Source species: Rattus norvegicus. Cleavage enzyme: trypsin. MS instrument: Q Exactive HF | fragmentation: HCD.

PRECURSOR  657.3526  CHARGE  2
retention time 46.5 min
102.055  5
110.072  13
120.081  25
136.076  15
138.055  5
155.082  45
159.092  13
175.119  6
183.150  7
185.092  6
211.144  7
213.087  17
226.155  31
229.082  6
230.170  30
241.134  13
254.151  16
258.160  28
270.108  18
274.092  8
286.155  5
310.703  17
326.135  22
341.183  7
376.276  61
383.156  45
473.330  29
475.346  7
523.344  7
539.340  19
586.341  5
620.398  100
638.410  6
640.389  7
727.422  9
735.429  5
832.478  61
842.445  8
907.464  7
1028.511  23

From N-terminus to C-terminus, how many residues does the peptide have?
A total of 10 residues.

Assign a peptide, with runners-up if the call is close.
(+42.01)-ADPGVPDPFK(+229.16) (confidence 99%)

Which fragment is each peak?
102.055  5 [unknown]
110.072  13 [unknown]
120.081  25 [F immonium]
136.076  15 [unknown]
138.055  5 [unknown]
155.082  45 [int. PG]
159.092  13 [unknown]
175.119  6 [unknown]
183.150  7 [unknown]
185.092  6 [int. DP-CO]
211.144  7 [unknown]
213.087  17 [int. DP]
226.155  31 [unknown]
229.082  6 [b2]
230.170  30 [whole tag]
241.134  13 [unknown]
254.151  16 [int. PGV]
258.160  28 [unknown]
270.108  18 [int. DPG]
274.092  8 [unknown]
286.155  5 [unknown]
310.703  17 [unknown]
326.135  22 [b3]
341.183  7 [unknown]
376.276  61 [y1]
383.156  45 [b4]
473.330  29 [unknown]
475.346  7 [unknown]
523.344  7 [y2]
539.340  19 [unknown]
586.341  5 [unknown]
620.398  100 [y3]
638.410  6 [unknown]
640.389  7 [unknown]
727.422  9 [unknown]
735.429  5 [y4]
832.478  61 [y5]
842.445  8 [unknown]
907.464  7 [unknown]
1028.511  23 [unknown]

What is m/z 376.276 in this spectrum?
Ion: y1. m/z: 376.276. Corresponds to the last residue (K), charge 1+.

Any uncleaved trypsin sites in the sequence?
The peptide contains none.

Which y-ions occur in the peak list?
y1, y2, y3, y4 and y5.

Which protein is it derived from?
Similar to human chromosome 1 open reading frame 50 (C5h1orf50, D4A7G9), residues 2 to 11.